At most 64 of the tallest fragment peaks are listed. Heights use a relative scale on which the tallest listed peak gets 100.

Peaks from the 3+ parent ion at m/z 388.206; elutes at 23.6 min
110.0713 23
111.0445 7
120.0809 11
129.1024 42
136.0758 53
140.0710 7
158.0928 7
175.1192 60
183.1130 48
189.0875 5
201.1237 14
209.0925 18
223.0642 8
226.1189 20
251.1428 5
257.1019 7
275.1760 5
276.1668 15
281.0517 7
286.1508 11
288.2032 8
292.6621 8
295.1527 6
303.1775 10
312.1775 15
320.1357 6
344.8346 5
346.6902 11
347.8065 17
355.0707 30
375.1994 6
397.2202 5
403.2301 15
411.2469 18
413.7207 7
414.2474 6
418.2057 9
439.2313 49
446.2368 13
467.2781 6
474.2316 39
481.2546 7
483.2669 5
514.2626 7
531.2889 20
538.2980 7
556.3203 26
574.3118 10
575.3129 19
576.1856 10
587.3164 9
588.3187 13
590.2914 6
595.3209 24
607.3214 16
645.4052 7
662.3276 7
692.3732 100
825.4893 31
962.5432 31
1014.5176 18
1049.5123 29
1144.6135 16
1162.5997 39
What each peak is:
288.2032	y2 +RL
403.2301	y3 +D
531.2889	y4 +Q
662.3276	y5 +M
439.2313	y7^2 +KS
286.1508	b2 +RE
414.2474	b3 +K
251.1428	b4^2 +S
514.2626	y4-17
397.2202	b3-17
483.2669	b4-18
1162.5997	parent
Suggested sequence: REKSMQDRL (90%)
Formula: C46H83N17O16S | Monoisotopic mass: 1161.5924 Da | Matched intensity: 16% | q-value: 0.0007 | Species: Homo sapiens | Stretches of unproven order: R1-E2, R8-L9
Looks chimeric with: RTSEIYVHR/3 at m/z 387.54, with y1 175.1192, y2 312.1775, y3 411.2469, b4 474.2316, y4 574.3118, b5 587.3164

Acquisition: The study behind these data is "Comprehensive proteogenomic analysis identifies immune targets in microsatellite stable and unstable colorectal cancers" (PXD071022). The sample was obtained from Homo sapiens. Sample details: material: primary tumor tissue (colon); clinical group: colorectal adenocarcinoma; extract: HLA class I peptides (W6/32 immunoprecipitation). Digestion protocol: none (no protease). Recorded on Orbitrap Ascend.